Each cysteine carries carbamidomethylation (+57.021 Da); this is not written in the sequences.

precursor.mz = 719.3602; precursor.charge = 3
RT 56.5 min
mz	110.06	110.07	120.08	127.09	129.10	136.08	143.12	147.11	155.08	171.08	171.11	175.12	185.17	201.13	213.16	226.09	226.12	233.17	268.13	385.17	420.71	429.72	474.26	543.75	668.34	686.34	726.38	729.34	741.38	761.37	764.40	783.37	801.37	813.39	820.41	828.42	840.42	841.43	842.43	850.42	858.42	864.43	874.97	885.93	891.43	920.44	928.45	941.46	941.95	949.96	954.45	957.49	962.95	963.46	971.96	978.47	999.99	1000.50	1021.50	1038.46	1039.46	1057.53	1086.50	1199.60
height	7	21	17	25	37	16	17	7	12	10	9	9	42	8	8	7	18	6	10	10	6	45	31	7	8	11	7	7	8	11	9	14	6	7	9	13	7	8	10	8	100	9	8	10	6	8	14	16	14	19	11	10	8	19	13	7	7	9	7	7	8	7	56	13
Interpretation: EEVKAEDLGDIVPGTEPETK
ID confidence: probable, 90%
Molecular formula: C92H150N22O37; Calculated monoisotopic mass: 2155.0532 Da; Precursor error: +2.6 ppm; Matched intensity: 43%; Bonds covered: 8 of 19; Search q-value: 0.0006; From protein: Complement C3 (C3, A0ABM5FQH8); Location: 951-970; Organism: Pogona vitticeps; Measured neutral mass: 2155.059 Da; Stretches of unproven order: E1-E6, L8-D10, G14-E16, P17-T19
Peak labels:
147.11: y1
474.26: y4
761.37: y7
858.42: y8
429.72: y8++
957.49: y9
686.34: b6
801.37: b7
1086.50: b10
543.75: b10++
1199.60: b11
129.10: y1-H2O
840.42: y8-H2O
420.71: y8-H2O++
668.34: b6-H2O
783.37: b7-H2O
954.45: b9-NH3
385.17: int. PGTE

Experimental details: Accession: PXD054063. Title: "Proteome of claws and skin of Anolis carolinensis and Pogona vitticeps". Organisms in this study: Anolis carolinensis and Pogona vitticeps. Sample conditions: material: back skin. Enzyme used for proteolysis: trypsin. Tandem mass spectra were obtained on Orbitrap Exploris 480 by means of HCD fragmentation.